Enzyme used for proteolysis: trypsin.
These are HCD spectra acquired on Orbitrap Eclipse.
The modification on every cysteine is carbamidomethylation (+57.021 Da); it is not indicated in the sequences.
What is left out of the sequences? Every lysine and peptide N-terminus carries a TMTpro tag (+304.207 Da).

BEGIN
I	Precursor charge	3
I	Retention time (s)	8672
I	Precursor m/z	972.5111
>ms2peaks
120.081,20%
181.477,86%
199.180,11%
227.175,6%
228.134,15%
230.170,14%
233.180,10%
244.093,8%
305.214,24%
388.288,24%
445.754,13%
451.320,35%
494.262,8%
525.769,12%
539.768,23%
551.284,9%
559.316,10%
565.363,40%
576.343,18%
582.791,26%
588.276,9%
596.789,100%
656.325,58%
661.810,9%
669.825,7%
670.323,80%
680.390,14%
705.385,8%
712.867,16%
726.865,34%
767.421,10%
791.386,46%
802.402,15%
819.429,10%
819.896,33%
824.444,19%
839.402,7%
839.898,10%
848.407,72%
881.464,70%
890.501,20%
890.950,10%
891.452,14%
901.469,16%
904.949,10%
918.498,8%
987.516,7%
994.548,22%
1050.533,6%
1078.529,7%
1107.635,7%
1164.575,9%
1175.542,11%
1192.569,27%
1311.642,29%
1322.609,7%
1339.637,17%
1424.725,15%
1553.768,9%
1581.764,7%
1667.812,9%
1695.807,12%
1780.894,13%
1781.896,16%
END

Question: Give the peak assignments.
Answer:
ion	m/z
immonium F	120.081
int LL-28	199.180
int LL	227.175
int GGL	228.134
int EN	244.093
whole tag	305.214
y1	451.320
b6^2	539.768
b2-17	559.316
y2	565.363
b2	576.343
b7-17^2	588.276
b7^2	596.789
b8-17^2	661.810
b8^2	670.323
y3	680.390
b3	705.385
b9^2	726.865
y4	767.421
b10^2	791.386
b4-17	802.402
b4	819.429
b11^2	819.896
y5	824.444
b12-18^2	839.402
b12-17^2	839.898
b12^2	848.407
y6	881.464
a5	890.501
b5-17	901.469
b13^2	904.949
b5	918.498
y7	994.548
a6	1050.533
b6	1078.529
y8	1107.635
a7	1164.575
b7-17	1175.542
b7	1192.569
a8	1311.642
b8-17	1322.609
b8	1339.637
a10	1553.768
b10	1581.764
a12	1667.812
b12	1695.807

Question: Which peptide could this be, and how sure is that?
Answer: RDENVCNFLEGGLLIGGSDNK
Conf.: 0.99
Runners-up: none

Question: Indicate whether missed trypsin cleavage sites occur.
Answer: Yes: after R1 (1 in all).

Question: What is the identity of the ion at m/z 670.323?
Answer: The peak at m/z 670.323 is assigned to b8^2, which represents the first 8 residues (RDENVCNF), charge 2+.